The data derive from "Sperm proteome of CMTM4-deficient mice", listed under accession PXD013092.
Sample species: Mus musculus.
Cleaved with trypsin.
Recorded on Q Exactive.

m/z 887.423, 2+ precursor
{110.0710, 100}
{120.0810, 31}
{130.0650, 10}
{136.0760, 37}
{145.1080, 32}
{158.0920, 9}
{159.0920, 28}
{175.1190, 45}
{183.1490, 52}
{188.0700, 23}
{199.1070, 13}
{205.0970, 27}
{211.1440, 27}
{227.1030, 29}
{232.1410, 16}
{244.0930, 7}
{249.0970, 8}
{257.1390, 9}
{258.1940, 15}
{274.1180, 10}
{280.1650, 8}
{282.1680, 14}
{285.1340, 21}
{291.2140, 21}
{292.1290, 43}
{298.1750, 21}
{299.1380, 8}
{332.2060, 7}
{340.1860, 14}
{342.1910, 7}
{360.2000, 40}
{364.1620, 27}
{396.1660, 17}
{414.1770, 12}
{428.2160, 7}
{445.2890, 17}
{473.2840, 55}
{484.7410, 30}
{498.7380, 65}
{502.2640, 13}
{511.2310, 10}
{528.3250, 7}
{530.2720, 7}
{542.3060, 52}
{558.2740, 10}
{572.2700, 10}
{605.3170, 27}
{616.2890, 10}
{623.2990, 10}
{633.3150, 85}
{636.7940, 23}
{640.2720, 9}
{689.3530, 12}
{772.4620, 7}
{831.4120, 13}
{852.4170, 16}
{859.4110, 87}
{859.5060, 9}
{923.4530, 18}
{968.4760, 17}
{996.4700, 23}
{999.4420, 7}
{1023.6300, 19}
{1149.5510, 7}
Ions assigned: 110.0710 (imm(H)) | 120.0810 (imm(F)) | 145.1080 (cleaved tag) | 159.0920 (imm(W)) | 183.1490 (internal PL-28) | 199.1070 (internal PE-28) | 205.0970 (y1) | 211.1440 (internal PL) | 227.1030 (internal PE) | 232.1410 (b1) | 257.1390 (internal HF-28) | 274.1180 (y2-18) | 280.1650 (internal PLS-18) | 285.1340 (internal HF) | 292.1290 (y2) | 298.1750 (internal PLS) | 332.2060 (a2) | 340.1860 (internal EPL) | 342.1910 (b2-18) | 360.2000 (b2) | 364.1620 (internal PEH) | 396.1660 (internal EHF-18) | 414.1770 (internal EHF) | 445.2890 (a3) | 473.2840 (b3) | 498.7380 (b7^2) | 502.2640 (y4) | 511.2310 (internal PEHF) | 572.2700 (b8^2) | 605.3170 (a4) | 616.2890 (b4-17) | 633.3150 (b4) | 636.7940 (b9^2) | 640.2720 (internal PEHFE) | 831.4120 (a6) | 859.4110 (b6) | 968.4760 (a7) | 996.4700 (b7)
Possible sequences:
* [+144.1021]-SQLC[+57.0215]PEHFEPLSW, 0.99
Modifications: an iTRAQ 4-plex tag on the N-terminus and carbamidomethylation on C4
Molecular formula: C78[13C]3H116N19[15N]O23S
Backbone bonds with an ion: 10 of 12
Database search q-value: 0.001
Taxon: Mus musculus
Precursor neutral mass: 1772.831 Da